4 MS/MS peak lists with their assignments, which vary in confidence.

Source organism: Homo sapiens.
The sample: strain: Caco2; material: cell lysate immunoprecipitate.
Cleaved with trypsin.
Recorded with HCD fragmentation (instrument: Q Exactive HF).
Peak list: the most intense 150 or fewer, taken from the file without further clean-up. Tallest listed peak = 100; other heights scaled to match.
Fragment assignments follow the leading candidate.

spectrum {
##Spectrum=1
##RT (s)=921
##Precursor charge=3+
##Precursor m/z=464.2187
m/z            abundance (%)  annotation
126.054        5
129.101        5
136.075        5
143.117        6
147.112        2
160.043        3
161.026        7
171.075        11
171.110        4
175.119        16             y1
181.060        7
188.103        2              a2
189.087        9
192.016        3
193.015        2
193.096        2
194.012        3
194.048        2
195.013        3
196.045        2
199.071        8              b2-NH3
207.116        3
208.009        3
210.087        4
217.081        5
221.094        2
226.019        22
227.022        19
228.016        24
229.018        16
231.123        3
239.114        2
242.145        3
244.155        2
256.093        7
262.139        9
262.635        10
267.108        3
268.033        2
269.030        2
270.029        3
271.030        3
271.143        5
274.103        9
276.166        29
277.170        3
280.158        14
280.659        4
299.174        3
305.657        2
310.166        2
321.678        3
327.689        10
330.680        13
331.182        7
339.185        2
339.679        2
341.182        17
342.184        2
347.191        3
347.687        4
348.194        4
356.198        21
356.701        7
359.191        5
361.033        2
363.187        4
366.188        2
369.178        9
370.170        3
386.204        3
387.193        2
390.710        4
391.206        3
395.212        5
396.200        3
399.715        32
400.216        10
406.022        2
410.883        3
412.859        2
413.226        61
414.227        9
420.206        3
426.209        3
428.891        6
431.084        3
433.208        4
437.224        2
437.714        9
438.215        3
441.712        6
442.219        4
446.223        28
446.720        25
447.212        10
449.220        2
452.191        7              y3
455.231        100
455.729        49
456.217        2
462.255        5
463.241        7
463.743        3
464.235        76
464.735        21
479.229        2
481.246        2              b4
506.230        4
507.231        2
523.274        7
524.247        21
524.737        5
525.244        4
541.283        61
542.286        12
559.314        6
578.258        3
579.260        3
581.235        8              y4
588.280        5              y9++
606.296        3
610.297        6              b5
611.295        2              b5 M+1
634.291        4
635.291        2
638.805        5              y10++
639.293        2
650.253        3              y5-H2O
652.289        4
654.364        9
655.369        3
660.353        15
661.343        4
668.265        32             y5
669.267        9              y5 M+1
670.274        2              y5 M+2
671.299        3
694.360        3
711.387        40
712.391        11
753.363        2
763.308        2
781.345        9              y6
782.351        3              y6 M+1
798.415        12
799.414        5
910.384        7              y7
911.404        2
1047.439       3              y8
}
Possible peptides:
1. NTKHEISEM(diox)NR, low

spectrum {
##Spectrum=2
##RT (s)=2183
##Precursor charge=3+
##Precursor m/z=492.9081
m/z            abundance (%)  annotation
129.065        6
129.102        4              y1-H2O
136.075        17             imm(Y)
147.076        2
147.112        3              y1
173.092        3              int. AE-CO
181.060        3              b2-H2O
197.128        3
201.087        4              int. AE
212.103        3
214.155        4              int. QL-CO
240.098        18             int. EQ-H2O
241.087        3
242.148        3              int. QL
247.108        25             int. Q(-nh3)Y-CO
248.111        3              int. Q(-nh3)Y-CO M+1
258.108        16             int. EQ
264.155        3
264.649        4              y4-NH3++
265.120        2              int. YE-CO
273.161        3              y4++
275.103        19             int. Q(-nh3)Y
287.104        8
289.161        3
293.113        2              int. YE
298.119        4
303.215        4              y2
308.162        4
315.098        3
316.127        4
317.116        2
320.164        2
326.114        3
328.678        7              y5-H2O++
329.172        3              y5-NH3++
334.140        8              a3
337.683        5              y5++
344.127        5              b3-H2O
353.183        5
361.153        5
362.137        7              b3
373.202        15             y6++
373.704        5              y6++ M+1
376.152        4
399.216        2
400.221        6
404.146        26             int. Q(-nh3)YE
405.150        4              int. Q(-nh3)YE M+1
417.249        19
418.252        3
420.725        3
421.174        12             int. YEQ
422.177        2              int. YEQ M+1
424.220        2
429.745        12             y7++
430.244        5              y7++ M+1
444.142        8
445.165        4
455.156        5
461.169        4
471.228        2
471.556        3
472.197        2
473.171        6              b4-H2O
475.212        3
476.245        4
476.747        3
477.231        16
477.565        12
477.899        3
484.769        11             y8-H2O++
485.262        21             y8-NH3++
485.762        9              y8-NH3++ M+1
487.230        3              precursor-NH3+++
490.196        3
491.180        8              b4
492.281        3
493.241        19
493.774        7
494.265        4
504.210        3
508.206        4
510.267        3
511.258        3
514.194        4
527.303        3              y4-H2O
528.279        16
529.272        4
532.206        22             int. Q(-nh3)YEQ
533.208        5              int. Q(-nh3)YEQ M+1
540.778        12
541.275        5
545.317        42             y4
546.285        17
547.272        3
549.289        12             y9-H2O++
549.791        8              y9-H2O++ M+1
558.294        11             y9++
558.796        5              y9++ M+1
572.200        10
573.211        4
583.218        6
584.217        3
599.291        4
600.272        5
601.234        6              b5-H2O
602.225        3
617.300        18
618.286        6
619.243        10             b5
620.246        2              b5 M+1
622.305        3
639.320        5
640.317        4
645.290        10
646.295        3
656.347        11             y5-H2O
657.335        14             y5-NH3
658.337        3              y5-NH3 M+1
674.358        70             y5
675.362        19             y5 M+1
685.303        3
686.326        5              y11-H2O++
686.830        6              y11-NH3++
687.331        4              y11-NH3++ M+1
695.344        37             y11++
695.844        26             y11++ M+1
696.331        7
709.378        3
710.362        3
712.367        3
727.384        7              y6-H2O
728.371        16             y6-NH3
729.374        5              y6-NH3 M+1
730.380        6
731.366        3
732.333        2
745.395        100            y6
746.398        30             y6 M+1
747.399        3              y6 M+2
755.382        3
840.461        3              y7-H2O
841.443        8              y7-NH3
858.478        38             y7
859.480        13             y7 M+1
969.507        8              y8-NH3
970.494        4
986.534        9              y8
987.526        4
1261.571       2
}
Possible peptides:
1. SQ(-nh3)YEQLAEQNRK, moderate
2. SQYEQ(-nh3)LAEQNRK, very low
Positional isomers that this scan does not fully resolve.

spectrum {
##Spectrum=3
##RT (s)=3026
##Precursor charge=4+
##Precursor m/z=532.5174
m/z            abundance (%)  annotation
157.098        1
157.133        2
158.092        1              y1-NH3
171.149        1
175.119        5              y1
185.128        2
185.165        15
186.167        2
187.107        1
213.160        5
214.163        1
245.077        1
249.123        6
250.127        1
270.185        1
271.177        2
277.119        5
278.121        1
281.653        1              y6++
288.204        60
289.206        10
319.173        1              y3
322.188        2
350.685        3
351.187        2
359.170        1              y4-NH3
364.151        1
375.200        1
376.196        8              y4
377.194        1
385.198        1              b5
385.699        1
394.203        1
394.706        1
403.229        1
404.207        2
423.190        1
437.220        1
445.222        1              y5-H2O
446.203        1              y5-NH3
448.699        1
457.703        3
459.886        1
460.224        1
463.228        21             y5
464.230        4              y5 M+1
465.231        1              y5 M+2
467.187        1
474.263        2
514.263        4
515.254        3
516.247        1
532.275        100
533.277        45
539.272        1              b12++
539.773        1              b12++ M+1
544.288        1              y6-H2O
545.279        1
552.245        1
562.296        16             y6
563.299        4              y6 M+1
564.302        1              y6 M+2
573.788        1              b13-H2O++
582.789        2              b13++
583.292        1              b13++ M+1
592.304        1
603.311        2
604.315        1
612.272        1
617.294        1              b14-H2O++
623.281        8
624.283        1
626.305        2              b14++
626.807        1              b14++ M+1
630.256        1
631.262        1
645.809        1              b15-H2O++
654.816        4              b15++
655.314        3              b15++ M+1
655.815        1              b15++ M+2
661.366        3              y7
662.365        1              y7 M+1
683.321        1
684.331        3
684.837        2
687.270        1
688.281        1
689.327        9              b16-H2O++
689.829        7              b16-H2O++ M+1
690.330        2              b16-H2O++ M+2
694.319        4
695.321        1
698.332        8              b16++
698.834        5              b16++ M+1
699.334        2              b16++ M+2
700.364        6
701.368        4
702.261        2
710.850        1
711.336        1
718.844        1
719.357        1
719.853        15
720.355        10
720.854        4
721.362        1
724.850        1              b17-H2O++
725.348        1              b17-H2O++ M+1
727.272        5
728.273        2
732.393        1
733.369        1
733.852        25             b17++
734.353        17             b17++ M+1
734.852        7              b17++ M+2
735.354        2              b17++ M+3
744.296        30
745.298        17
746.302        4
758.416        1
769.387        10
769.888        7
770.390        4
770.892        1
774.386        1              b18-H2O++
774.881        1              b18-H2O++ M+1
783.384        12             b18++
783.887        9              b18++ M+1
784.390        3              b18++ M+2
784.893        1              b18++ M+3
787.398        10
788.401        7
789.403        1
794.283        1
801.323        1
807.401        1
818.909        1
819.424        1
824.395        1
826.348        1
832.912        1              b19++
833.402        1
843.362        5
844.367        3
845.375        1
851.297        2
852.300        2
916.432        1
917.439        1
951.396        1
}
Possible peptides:
1. GRGGGGGGFR(me)GFSSGSAVVSGGSR, moderate
2. GR(me)GGGGGGFRGFSSGSAVVSGGSR, very low
Positional isomers that this scan does not fully resolve.
Species: Homo sapiens

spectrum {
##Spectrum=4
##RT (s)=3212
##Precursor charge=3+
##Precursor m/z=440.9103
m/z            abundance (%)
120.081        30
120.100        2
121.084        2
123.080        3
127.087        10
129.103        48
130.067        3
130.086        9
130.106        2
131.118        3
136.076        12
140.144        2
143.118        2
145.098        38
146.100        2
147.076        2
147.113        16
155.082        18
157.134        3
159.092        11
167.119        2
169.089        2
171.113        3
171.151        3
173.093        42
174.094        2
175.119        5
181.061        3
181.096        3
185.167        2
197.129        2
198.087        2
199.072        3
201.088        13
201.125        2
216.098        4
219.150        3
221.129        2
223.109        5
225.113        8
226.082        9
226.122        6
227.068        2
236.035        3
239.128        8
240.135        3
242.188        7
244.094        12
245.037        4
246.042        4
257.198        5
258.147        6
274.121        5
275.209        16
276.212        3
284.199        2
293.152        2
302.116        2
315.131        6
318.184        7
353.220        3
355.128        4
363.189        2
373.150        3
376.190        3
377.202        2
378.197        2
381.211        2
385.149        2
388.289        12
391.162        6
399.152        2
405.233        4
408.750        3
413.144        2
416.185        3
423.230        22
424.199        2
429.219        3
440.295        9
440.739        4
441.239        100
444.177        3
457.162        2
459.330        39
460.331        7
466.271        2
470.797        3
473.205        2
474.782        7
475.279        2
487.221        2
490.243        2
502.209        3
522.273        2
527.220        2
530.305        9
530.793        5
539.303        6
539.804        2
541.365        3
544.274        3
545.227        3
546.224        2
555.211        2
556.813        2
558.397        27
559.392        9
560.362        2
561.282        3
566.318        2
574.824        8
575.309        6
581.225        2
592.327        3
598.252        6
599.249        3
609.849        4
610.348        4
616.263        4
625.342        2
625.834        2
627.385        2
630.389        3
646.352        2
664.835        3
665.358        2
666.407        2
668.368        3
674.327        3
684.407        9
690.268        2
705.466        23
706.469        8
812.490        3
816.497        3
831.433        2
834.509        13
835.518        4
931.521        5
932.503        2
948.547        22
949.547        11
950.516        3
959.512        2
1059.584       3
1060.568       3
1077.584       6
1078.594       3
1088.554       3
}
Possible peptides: unassigned